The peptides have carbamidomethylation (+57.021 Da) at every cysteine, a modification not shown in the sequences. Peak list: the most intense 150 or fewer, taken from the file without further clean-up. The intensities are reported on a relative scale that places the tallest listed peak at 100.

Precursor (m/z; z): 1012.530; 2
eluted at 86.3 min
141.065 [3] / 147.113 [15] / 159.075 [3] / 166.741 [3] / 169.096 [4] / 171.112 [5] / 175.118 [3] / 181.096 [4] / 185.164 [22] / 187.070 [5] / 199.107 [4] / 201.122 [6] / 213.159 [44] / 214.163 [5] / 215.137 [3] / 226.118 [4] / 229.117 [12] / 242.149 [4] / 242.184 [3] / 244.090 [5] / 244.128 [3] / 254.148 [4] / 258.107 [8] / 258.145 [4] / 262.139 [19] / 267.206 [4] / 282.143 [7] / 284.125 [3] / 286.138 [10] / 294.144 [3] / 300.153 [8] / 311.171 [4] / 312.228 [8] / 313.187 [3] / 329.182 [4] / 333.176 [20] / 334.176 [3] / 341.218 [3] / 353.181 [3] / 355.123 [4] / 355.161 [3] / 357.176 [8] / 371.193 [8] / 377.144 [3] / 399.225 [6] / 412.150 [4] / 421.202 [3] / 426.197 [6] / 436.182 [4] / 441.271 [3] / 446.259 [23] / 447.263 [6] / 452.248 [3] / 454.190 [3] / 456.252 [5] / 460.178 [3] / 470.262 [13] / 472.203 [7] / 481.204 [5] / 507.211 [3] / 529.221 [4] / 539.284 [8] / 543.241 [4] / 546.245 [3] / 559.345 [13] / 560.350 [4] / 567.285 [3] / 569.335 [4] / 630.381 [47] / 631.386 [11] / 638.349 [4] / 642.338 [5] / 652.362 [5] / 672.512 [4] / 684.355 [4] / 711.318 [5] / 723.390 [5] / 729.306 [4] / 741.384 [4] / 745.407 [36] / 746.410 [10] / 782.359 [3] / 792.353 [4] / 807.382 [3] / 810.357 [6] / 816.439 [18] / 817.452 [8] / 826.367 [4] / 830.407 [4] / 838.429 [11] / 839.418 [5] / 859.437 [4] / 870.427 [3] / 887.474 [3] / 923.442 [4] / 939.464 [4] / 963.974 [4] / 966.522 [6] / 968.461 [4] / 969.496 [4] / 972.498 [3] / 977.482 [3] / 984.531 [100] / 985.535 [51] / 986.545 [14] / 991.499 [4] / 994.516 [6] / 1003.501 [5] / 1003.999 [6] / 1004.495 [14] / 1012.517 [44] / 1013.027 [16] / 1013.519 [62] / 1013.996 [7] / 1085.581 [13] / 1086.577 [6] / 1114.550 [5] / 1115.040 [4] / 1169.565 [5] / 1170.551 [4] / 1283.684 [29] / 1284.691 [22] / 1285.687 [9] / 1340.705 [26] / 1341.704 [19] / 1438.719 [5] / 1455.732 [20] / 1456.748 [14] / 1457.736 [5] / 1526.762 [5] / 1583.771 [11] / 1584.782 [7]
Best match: LVVEGAN[+0.9840]GPTTPAADAILADK
Probability correct: 99%
Calculated mass: 2023.0474 Da | Neutral mass: 2023.045 Da
Peak assignments:
m/z 984.53: y_10
m/z 985.54: y_10+i
m/z 630.38: y_6
m/z 213.16: b_2
m/z 745.41: y_7
m/z 1283.68: y_13
m/z 1340.71: y_14
m/z 446.26: y_4
m/z 1284.69: y_13+i
m/z 185.16: a_2
m/z 333.18: y_3
m/z 1455.73: y_15
m/z 262.14: y_2
m/z 1341.70: y_14+i
m/z 816.44: y_8
m/z 147.11: y_1
m/z 986.55: y_10+2i
m/z 1456.75: y_15+i
m/z 1085.58: y_11
m/z 559.35: y_5
m/z 229.12: internal VE
m/z 838.43: b_9
m/z 631.39: y_6+i
m/z 1583.77: y_17
m/z 746.41: y_7+i
m/z 286.14: internal VEG
m/z 1285.69: y_13+2i
m/z 371.19: internal TTPA
m/z 300.15: internal PTT
m/z 258.11: internal EGA
m/z 312.23: b_3
m/z 357.18: internal VEGA
m/z 539.28: internal PTTPAA
m/z 1584.78: y_17+i
m/z 282.14: internal PTT-H2O
m/z 966.52: y_10-H2O
m/z 201.12: internal VE-CO
m/z 1086.58: y_11+i
m/z 426.20: internal PAADA
m/z 447.26: y_4+i
m/z 214.16: b_2+i
m/z 171.11: internal PT-CO
m/z 187.07: internal EG
m/z 1438.72: y_15-NH3
m/z 244.09: internal GAN[+0.9840]
m/z 1526.76: y_16
m/z 642.34: y_13(2+)
m/z 199.11: internal PT
m/z 169.10: internal PA
m/z 684.36: b_7
m/z 939.46: b_10
m/z 569.34: b_6
m/z 741.38: b_8
m/z 181.10: internal PT-H2O
m/z 560.35: y_5+i
m/z 887.47: y_9
m/z 441.27: b_4
m/z 355.16: internal PAAD
m/z 334.18: y_3+i
m/z 159.08: internal EG-CO
m/z 244.13: y_2-H2O

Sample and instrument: Sample conditions: organism: Homo sapiens; material: dental calculus (archaeological). The proteins were cleaved with trypsin. Mass spectrometer: Q Exactive Plus. Fragmentation method: HCD.